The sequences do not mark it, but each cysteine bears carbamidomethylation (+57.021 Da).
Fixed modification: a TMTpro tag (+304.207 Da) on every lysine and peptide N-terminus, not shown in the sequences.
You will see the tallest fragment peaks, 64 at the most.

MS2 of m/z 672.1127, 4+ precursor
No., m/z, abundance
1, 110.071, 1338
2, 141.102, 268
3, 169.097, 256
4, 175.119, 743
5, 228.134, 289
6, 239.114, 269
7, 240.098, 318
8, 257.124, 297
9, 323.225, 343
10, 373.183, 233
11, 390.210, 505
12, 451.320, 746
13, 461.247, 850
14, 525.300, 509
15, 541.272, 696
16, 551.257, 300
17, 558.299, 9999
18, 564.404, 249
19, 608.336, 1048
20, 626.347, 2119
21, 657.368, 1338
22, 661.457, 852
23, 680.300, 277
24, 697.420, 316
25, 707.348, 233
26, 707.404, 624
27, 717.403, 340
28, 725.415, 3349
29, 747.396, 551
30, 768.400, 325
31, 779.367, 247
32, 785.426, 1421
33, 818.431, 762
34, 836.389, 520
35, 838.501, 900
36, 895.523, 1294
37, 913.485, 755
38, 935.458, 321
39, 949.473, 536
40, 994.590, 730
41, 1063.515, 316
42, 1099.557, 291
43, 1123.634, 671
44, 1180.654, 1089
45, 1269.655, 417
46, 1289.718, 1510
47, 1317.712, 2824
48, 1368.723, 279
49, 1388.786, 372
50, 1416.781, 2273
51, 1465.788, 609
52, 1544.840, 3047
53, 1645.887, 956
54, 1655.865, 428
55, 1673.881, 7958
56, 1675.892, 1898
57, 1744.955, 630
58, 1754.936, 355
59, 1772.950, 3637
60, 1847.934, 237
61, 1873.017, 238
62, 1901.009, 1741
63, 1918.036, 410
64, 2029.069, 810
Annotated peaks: 175.12 = y1, 390.21 = y3, 461.25 = y4, 558.30 = y5, 657.37 = y6, 785.43 = y7, 913.49 = y8, 1269.66 = y11, 1368.72 = y12, 1847.93 = y17, 525.30 = b2, 626.35 = b3, 725.42 = b4, 838.50 = b5, 895.52 = b6, 994.59 = b7, 1123.63 = b8, 1180.65 = b9, 1317.71 = b10, 1416.78 = b11, 1544.84 = b12, 1673.88 = b13, 1772.95 = b14, 1901.01 = b15, 2029.07 = b16, 373.18 = y3-17, 541.27 = y5-17, 768.40 = y7-17, 608.34 = b3-18, 707.40 = b4-18, 1655.87 = b13-18, 1754.94 = b14-18, 697.42 = a4, 1289.72 = a10, 1388.79 = a11, 1645.89 = a13, 1744.96 = a14, 1873.02 = a15, 141.10 = internal-PA-28, 169.10 = internal-PA, 228.13 = internal-VQ, 257.12 = internal-QQ, 110.07 = immonium H
What it could be: {"GYTVLGVEGHVQEVQQVPASQR": 0.99}
Mods: only the fixed ones
Monoisotopic mass: 2684.4207 Da
Precursor mass error: +0.4 ppm
Matched intensity: 85%
Bonds covered: 19 of 21
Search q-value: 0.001
Protein's organism: Rattus norvegicus
Order taken from the database: G1-Y2, S20-Q21

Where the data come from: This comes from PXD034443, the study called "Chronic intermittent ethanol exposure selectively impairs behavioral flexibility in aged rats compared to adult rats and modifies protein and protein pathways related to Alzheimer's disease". The analysed material came from Rattus norvegicus. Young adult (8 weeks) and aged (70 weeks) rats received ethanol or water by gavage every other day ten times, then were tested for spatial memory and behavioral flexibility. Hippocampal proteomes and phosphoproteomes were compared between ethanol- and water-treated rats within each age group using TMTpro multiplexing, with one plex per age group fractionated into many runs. Sample details: material: hippocampus; time: aged (70 weeks old at start); tmt mix: ethanol gavage and water gavage rats; fraction: 23. Proteins were cut into peptides with trypsin. Mass spectrometer used: Q Exactive HF.